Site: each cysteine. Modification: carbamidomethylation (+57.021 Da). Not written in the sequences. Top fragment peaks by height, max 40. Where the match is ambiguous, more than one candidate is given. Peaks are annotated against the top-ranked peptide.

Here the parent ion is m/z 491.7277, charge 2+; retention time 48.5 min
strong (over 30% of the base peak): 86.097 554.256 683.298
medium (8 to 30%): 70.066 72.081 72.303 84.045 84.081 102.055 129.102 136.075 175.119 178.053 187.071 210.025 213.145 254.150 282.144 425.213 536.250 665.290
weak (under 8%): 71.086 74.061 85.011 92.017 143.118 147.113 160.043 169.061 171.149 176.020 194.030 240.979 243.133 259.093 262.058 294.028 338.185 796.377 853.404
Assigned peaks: {"Imm-L/I": 86.097, "y5": 683.298, "y4": 554.256, "y3": 425.213, "a1": 102.055, "y5-H2O": 665.290, "y1": 175.119, "Imm-Y": 136.075, "b2": 187.071, "Imm-E-H2O": 84.045, "y4-H2O": 536.250, "b3-H2O": 282.144, "y2": 338.185, "b2-H2O": 169.061, "y6": 796.377, "int. IE": 243.133, "y7": 853.404, "int. EE": 259.093}
Proposed sequence: EGIEESYR
Probability correct: 99%
Modifications: none; Formula: C41H63N11O17; Monoisotopic mass: 981.4403 Da; Mass error: +0.5 ppm; Intensity explained: 65%; Cleavages seen: 7 of 7; Neutral mass: 981.441 Da; Order not fixed by the main ion series: none

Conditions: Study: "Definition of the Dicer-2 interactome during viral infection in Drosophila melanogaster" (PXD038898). Organism: Drosophila melanogaster. Whole flies lysed, anti-GFP immunoprecipitation (uMACS), methanol/ammonium acetate precipitation, reduction-alkylation, trypsin digestion; nanoLC C18 reversed-phase, Q Exactive Plus, positive mode DDA, HCD; spectral counting. Sample conditions: material: whole adult flies; extract: anti-GFP immunoprecipitate. Proteolysis was carried out with trypsin.